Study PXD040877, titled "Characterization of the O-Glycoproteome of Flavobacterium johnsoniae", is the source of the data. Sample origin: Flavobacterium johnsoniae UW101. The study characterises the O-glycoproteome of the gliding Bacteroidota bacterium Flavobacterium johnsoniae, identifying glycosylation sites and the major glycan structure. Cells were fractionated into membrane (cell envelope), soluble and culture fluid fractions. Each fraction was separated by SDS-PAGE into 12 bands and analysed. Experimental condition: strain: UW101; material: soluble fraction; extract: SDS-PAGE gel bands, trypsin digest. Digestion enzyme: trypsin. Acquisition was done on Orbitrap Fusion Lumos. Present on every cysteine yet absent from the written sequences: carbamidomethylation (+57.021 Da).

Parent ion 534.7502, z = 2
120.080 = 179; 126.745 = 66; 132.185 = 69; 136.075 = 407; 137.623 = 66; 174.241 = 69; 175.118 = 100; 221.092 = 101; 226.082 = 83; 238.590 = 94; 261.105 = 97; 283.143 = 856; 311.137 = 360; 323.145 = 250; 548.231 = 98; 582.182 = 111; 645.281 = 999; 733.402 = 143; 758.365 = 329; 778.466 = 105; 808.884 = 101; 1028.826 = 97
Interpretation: FYLPEEDR (0.99)
Calculated mass: 1067.4924 Da
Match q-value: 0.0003
Organism: Flavobacterium johnsoniae
Measured neutral mass: 1067.486 Da
Peaks accounted for:
- 120.08: F immonium
- 136.08: Y immonium
- 175.12: y1+
- 283.14: a2+
- 311.14: b2+
- 323.15: y5++
- 548.23: y4+
- 645.28: y5+
- 758.37: y6+